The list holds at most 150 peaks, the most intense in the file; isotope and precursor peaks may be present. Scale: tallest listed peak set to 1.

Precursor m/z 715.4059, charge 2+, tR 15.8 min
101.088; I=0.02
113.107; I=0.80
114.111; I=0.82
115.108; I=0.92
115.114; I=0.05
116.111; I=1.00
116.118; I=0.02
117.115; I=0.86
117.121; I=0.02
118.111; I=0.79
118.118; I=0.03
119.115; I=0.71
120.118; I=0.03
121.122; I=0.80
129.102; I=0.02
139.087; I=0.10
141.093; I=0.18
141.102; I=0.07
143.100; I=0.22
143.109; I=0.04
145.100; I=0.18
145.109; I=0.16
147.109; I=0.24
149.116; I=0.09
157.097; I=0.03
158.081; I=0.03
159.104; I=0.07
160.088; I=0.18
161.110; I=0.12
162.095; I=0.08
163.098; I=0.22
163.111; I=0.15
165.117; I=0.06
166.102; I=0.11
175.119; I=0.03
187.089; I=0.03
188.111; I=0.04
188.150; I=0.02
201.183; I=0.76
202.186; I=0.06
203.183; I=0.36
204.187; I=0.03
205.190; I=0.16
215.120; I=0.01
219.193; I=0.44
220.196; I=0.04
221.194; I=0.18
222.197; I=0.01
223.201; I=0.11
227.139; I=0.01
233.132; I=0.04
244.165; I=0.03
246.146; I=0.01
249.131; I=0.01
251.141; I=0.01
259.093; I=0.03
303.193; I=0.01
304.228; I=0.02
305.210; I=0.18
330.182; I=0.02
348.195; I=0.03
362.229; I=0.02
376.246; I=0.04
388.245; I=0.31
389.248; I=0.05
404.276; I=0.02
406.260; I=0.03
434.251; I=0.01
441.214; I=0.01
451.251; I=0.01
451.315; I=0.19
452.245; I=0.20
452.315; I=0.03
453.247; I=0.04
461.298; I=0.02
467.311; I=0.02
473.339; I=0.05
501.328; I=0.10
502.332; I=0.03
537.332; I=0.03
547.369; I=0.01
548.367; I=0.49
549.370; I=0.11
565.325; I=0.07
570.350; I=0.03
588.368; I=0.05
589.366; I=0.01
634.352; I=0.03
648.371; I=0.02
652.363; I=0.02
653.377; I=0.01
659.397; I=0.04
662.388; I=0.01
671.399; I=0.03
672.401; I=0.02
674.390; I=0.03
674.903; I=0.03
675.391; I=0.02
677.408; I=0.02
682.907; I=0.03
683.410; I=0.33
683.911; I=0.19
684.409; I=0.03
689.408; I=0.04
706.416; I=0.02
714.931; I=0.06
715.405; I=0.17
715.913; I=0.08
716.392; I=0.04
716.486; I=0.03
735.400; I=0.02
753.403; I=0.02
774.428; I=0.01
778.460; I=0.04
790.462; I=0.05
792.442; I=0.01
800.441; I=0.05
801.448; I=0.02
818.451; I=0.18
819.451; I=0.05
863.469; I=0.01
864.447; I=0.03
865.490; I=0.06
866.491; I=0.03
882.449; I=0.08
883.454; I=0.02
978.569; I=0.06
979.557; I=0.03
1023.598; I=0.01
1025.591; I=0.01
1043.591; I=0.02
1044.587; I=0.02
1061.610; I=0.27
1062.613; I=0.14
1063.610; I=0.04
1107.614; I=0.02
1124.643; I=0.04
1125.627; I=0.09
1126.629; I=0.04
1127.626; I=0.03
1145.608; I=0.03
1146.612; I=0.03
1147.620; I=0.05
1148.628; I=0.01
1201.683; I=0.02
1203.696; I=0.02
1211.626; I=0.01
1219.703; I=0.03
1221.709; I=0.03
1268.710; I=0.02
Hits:
  (+304.21)-M(+15.99)LSTEPK(+304.21) | 0.90
Modified residues: an iTRAQ 8-plex tag on the N-terminus, oxidation on M1 and an iTRAQ 8-plex tag on K7; Calculated monoisotopic mass: 1428.8108 Da; Cleavages seen: 6 of 6; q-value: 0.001; Protein match: Diaminopimelate decarboxylase (lysA, B0JI64); Location: 1-7; Taxon: Microcystis aeruginosa; Measured neutral mass: 1428.797 Da; Order taken from the database: none
Marked peaks:
mz,ion
451.315,y1 +K(+304.21)
548.367,y2 +P
677.408,y3 +E
778.460,y4 +T
865.490,y5 +S
978.569,y6 +L
452.245,b1 +(+304.21)-M(+15.99)
565.325,b2 +L
652.363,b3 +S
753.403,b4 +T
882.449,b5 +E
659.397,y3-H2O
501.328,b2-CH4SO
634.352,b3-H2O
689.408,b4-CH4SO
735.400,b4-H2O
818.451,b5-CH4SO
864.447,b5-H2O
537.332,a2
683.410,parent-CH4SO 2+
715.405,parent 2+
305.210,tag ion
113.107,reporter
114.111,reporter
115.108,reporter
115.114,reporter
116.111,reporter
116.118,reporter
117.115,reporter
117.121,reporter
118.111,reporter
118.118,reporter
119.115,reporter
120.118,reporter
121.122,reporter
452.315,y1 13C
453.247,b1 13C
502.332,b2-CH4SO 13C
549.370,y2 13C
683.911,parent-CH4SO 2+ 13C
684.409,parent-CH4SO 2+ 13C2
715.913,parent 2+ 13C
819.451,b5-CH4SO 13C
866.491,y5 13C
883.454,b5 13C

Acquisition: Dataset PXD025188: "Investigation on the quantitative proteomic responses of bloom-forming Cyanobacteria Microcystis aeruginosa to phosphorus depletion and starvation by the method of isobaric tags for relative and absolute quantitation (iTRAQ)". Species of origin: Microcystis aeruginosa. Experimental condition: strain: FACHB-905; material: cells; medium: BG-11 with varied phosphorus; time: 7 days; mixed conditions: phosphorus 5.4 mg/L (2 replicates), 0.054 mg/L (3 replicates), 0 mg/L (3 replicates); fraction: SCX fraction 7. enzyme=trypsin. Fragment spectra were generated by HCD and measured on Q Exactive HF.